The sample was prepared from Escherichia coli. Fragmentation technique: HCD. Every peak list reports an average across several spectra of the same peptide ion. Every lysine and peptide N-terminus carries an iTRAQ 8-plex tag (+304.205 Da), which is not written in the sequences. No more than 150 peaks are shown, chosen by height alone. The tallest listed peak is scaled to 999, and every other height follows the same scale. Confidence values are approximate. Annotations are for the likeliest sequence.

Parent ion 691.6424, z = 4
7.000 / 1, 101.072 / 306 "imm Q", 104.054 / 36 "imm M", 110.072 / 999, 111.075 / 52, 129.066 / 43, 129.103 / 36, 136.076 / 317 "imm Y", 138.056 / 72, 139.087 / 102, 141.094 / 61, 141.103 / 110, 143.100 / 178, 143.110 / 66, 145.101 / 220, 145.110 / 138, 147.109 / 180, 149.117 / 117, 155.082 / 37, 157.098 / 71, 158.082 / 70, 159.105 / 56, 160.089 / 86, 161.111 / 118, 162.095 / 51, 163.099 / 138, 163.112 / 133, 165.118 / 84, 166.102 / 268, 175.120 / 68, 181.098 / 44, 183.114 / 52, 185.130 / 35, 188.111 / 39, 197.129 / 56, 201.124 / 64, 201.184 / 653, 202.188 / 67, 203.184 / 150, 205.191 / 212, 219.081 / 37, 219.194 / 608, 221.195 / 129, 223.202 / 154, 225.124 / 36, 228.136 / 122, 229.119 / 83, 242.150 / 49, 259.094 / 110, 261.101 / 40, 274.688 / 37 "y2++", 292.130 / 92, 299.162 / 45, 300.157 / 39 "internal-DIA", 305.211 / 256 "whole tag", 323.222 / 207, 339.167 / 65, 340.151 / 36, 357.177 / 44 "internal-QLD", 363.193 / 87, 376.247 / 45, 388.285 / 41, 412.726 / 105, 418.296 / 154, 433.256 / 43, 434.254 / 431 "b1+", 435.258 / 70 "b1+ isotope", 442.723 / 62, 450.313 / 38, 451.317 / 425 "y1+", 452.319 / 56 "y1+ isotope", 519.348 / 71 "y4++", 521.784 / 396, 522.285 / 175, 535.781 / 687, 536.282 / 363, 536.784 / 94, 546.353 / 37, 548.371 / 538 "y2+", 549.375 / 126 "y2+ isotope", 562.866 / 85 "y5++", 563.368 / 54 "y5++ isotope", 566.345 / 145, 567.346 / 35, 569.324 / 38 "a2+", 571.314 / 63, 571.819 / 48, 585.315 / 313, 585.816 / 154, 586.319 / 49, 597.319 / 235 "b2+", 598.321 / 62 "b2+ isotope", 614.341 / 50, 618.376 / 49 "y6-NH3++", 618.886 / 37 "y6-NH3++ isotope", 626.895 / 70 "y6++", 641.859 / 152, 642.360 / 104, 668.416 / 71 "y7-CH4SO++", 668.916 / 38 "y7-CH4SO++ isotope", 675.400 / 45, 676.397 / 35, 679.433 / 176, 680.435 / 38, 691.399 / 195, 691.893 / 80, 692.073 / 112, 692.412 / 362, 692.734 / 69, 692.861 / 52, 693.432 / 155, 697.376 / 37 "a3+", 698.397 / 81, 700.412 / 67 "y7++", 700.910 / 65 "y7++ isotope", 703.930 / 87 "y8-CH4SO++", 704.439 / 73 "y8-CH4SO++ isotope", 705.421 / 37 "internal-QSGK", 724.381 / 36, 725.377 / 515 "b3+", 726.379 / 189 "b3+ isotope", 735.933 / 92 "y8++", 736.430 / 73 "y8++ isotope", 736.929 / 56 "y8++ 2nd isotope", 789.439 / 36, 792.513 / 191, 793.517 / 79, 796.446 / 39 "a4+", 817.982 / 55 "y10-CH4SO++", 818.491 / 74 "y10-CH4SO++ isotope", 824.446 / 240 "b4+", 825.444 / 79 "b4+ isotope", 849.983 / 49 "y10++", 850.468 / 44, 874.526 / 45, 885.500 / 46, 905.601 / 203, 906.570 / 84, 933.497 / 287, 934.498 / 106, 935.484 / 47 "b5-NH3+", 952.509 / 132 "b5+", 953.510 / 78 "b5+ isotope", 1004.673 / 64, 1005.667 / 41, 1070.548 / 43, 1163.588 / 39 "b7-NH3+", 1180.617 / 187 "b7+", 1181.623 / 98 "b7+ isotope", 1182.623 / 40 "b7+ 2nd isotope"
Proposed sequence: EYQVQLDIAM[+15.9949]QSGKPK, 0.99
Calculated mass: 2762.5405 Da; Explained intensity: 32%; Taxon: Escherichia coli; Order not fixed by the main ion series: G13-K14